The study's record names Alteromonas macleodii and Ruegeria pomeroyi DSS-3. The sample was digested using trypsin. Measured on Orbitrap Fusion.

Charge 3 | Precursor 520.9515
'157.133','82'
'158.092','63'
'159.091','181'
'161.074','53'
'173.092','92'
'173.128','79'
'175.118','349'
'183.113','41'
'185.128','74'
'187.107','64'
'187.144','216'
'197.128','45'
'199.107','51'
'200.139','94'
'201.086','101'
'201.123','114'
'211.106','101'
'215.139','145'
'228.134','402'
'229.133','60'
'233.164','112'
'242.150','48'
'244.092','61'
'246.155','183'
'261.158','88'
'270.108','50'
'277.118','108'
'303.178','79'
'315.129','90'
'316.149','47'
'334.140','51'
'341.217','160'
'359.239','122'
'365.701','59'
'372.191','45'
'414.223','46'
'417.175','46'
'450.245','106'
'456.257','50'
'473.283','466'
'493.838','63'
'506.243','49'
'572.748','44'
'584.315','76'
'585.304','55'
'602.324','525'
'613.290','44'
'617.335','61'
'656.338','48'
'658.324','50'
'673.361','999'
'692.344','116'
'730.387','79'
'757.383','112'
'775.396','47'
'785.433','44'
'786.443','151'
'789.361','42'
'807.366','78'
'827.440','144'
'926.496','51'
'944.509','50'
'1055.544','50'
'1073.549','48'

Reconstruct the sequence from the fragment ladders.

Charge 3+ and m/z 520.9515 put the neutral mass of the precursor at 1559.833 Da.

y-ion ladder, read starting at the C-terminus, from H2O plus a proton (19.018):
y1 175.118: +156.100 = R
y2 246.155: +71.037 = A
y3 359.239: +113.084 = L/I
y4 473.283: +114.044 = N
y5 602.324: +129.041 = E
y6 673.361: +71.037 = A
y7 786.443: +113.082 = L/I
y9 944.509: +158.066 = maybe A + S, or G + T; order not shown
y10 1073.549: +129.040 = E
The gap from the last y ion to the whole peptide (MH+) is 487.29, which corresponds to a gap, left open

b ions: N-terminus first, starting mass one proton (1.007):
b2 228.134: +227.127 = maybe A + R, or L/I + N, or Q + V; order not shown
b3 341.217: +113.083 = L/I
b? 775.396: +434.179 = a gap, left open

Joining the ladders at b 341.217 and y 1073.549: 147.08 = F

Sequence with mass gaps: [227.127]LFE[158.066]LAENLAR. L = Leu or Ile.

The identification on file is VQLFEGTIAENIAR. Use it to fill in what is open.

- VQ: calculated 227.127, observed 227.127
- GT: calculated 158.069, observed 158.066
The whole peptide comes to 1559.831 Da, against 1559.833 measured.

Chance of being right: 99%
Peak assignments: int IA-28 (157.133), y1-17 (158.092), int AE-28 (173.092), y1 (175.118), int IA (185.128), a2 (200.139), int AE (201.086), b2-17 (211.106), b2 (228.134), int LF-28 (233.164), int QL (242.150), int EN (244.092), y2 (246.155), int LF (261.158), int FE (277.118), int AEN (315.129), int FEG (334.140), b3 (341.217), y3 (359.239), y4-17 (456.257), y4 (473.283), y5-18 (584.315), y5 (602.324), b6-18 (656.338), y6 (673.361), b7-18 (757.383), b7 (775.396), y7 (786.443), y9-18 (926.496), y9 (944.509), y10-18 (1055.544), y10 (1073.549)
Probably mixed in: TLVSVAWDGGQFGAR (3+), giving b2 (215.139), y3 (303.178), y4 (450.245), y7 (692.344), y8 (807.366)